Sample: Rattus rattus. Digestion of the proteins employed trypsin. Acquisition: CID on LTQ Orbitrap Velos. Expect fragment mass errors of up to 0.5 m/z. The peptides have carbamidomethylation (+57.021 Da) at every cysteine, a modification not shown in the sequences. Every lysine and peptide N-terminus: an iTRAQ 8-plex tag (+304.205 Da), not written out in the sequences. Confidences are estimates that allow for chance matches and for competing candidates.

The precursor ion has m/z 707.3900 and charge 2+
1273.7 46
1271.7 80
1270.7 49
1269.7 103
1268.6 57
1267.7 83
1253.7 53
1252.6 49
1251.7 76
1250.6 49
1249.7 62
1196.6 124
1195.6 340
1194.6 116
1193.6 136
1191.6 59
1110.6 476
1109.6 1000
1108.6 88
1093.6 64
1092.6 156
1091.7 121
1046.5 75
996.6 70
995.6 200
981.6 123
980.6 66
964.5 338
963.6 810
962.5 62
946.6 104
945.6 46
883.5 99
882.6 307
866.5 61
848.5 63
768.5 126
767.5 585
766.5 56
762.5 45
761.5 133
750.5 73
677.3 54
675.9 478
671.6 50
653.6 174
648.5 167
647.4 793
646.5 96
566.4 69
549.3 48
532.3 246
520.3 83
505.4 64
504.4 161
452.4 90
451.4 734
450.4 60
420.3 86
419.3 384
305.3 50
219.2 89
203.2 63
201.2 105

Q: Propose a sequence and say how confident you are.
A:
1. NIDNSDK: 99%

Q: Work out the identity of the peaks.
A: b1 at 419.3; b1 isotope at 420.3; y1 at 451.4; y1 isotope at 452.4; a2 at 504.4; b2 at 532.3; y2-NH3 at 549.3; y2 at 566.4; b3 at 647.4; b3 isotope at 648.5; y3 at 653.6; y4-NH3 at 750.5; b4 at 761.5; b4 isotope at 762.5; y4 at 767.5; y4 isotope at 768.5; b5 at 848.5; y5 at 882.6; y5 isotope at 883.5; b6-H2O at 945.6; b6-NH3 at 946.6; b6 at 963.6; b6 isotope at 964.5; y6 at 995.6; y6 isotope at 996.6

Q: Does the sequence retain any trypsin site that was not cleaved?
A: There are none.

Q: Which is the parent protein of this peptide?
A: BAG cochaperone 2 (Bag2, A0ABK0LSR0, Rattus norvegicus), residues 183 to 189; number of other genes with the same peptide: 1.

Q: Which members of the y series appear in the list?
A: y1, y2, y3, y4, y5 and y6.